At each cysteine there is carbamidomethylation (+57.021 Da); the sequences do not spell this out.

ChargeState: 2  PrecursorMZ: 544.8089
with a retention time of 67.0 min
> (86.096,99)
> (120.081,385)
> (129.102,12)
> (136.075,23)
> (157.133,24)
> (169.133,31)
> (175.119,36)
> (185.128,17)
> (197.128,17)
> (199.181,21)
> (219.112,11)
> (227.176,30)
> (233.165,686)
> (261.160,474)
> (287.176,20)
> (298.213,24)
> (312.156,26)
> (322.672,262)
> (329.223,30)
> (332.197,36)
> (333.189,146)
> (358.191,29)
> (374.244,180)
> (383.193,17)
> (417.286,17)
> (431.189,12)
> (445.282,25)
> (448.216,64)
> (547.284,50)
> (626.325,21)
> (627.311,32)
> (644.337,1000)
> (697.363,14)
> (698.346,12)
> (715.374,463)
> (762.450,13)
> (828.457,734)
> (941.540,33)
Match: FLLAPVDASR (confident)
PTMs: none | Explained intensity: 97% | Taxon: Pisum sativum | Order not shown by the fragments: A8-S9
Ion assignments: y1 (175.119); y3 (333.189); y4 (448.216); y5 (547.284); y6 (644.337); y6^2 (322.672); y7 (715.374); y7^2 (358.191); y8 (828.457); y9 (941.540); b2 (261.160); b3 (374.244); b4 (445.282); y4-17 (431.189); y6-18 (626.325); y6-17 (627.311); y7-18 (697.363); y7-17 (698.346); a2 (233.165); a4 (417.286); int LA-28 (157.133); int PV-28 (169.133); int LA (185.128); int PV (197.128); int LL-28 (199.181); int LL (227.176); int LLA (298.213); int PVD (312.156); int APVD (383.193); imm(L/I) (86.096); imm(F) (120.081)

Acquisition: The sample derives from Lathyrus oleraceus. Conditions of this sample: material: chloroplast membrane fraction; extract: sucrose gradient membrane fraction, in-gel tryptic digest. Protease for the digest: trypsin. Data acquired on Orbitrap Eclipse.